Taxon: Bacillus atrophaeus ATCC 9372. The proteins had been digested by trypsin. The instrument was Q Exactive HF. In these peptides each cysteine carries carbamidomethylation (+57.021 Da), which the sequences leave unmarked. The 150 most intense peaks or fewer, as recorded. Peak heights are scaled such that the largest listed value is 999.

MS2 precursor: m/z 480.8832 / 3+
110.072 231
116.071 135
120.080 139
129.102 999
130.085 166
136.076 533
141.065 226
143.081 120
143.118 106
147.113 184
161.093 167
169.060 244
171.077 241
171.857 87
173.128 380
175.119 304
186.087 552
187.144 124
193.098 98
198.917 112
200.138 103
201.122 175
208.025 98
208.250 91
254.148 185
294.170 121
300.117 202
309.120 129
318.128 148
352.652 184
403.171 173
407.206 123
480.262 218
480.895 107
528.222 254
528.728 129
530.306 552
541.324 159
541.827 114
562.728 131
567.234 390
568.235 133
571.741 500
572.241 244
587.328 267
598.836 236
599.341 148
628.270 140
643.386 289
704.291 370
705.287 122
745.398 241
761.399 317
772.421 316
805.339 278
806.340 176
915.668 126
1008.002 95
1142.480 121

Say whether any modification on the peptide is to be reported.
No, none to report.

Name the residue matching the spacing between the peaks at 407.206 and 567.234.
Between the peaks lies a gap of 160.028, matching cysteine (C) with carbamidomethylation, for which the residue mass is 160.031.

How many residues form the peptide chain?
The peptide has 12 residues.

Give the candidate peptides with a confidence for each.
- ANISSYTHCMTR (confidence 0.99)

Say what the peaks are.
110.072 is immonium H, 136.076 is immonium Y, 169.060 is b2-NH3, 175.119 is y1, 186.087 is b2, 352.652 is y5(2+), 403.171 is y6(2+), 407.206 is y3, 528.222 is y8(2+), 528.728 is y8(2+) isotope, 562.728 is y9-H2O(2+), 567.234 is y4, 568.235 is y4 isotope, 571.741 is y9(2+), 572.241 is y9(2+) isotope, 628.270 is y10(2+), 704.291 is y5, 805.339 is y6, 806.340 is y6 isotope, 1142.480 is y9

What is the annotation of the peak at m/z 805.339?
The ion observed at m/z 805.339 is y6. It represents the last 6 residues (THCMTR), charge 1+.

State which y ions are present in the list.
y1, y3, y4, y5, y6, y8, y9 and y10.

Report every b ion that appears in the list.
b2.